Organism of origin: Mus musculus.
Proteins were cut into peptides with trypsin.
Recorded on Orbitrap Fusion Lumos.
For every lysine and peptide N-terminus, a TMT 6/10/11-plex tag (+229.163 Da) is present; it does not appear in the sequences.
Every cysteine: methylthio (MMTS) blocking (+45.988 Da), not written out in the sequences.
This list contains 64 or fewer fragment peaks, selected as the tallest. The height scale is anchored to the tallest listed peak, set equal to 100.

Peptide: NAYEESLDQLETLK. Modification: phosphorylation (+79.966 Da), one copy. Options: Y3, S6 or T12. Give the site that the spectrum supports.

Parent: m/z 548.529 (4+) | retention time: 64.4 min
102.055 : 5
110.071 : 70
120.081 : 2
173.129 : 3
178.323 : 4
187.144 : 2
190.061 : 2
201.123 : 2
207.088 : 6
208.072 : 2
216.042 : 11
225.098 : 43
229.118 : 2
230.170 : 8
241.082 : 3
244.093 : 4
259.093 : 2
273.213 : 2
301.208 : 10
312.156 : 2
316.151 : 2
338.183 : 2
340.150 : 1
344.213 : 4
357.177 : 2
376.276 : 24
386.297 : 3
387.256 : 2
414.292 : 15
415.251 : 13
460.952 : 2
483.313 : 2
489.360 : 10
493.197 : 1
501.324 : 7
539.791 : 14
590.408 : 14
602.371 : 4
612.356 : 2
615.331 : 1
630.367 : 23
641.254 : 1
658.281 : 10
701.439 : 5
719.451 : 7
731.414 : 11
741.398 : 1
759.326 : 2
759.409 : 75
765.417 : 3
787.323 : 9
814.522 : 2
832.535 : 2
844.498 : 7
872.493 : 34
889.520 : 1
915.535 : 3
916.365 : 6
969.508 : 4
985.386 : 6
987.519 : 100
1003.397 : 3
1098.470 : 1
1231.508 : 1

What is seen for b3 at 658.281, b4 at 787.323 and b5 at 916.365 fits Y3 and does not fit S6. Take y3 at 590.408, b3 at 658.281 and b4 at 787.323: this evidence fits Y3 and not T12. The modification is placed on Y3, which gives NAY[Phospho]EESLDQLETLK.

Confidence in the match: 0.99
Assigned peaks: 102.06: imm E, 216.04: imm Y(ph), 230.17: whole tag, 344.21: b1, 376.28: y1, 387.26: a2, 415.25: b2, 489.36: y2, 590.41: y3, 641.25: b3-NH3, 658.28: b3, 701.44: y4-H2O, 719.45: y4, 759.33: a4, 787.32: b4, 814.52: y5-H2O, 832.54: y5, 916.37: b5, 985.39: b6-H2O, 1003.40: b6, 1098.47: b7-H2O, 1231.51: b8